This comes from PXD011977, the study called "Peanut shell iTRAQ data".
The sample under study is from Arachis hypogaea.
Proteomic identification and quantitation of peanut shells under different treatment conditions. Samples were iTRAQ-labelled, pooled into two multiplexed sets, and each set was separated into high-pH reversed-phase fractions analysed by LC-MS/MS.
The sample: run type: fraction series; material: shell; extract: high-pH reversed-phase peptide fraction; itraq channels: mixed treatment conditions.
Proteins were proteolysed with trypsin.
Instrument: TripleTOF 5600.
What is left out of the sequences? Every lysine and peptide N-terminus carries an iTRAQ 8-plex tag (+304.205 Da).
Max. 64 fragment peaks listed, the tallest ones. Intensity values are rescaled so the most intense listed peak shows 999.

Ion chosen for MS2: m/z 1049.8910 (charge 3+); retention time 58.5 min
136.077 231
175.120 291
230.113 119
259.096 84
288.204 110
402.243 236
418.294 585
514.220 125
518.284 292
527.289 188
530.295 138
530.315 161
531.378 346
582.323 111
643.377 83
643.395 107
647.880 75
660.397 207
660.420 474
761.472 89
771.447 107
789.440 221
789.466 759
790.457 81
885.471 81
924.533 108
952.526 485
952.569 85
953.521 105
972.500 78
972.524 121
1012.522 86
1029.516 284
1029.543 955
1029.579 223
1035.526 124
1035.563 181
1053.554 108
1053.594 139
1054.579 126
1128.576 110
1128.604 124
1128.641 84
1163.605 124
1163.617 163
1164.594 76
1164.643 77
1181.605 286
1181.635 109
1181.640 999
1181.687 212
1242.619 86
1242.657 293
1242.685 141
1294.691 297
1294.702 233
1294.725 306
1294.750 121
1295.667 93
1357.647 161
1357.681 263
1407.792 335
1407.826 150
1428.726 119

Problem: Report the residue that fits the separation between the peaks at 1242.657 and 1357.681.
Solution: Spacing 115.024 -> aspartate (D), residue mass 115.027.

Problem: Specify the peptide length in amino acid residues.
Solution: Number of residues: 25.

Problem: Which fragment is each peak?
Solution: 175.120: y1 +R | 288.204: y2 +I | 402.243: y3 +N | 530.295: y4 +Q | 643.395: y5 +L | 771.447: y6 +Q | 972.524: y8 +SN | 1029.543: y9 +G | 1128.604: y10 +V | 1242.657: y11 +N | 1357.681: y12 +D | 1428.726: y13 +A | 418.294: b1 +L | 531.378: b2 +L | 660.420: b3 +E | 789.466: b4 +E | 952.526: b5 +Y | 1053.594: b6 +T | 1181.635: b7 +Q | 1294.725: b8 +I | 1407.792: b9 +L | 1012.522: y9-NH3 | 1035.563: b6-H2O | 1163.617: b7-H2O | 1164.594: b7-NH3 | 761.472: a4 | 924.533: a5 | 230.113: TQ internal | 136.077: Y immonium | 953.521: b5 iso1

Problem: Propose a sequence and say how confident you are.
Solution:
  LLEEYTQILVVNADNVGSNQLQNIR	0.99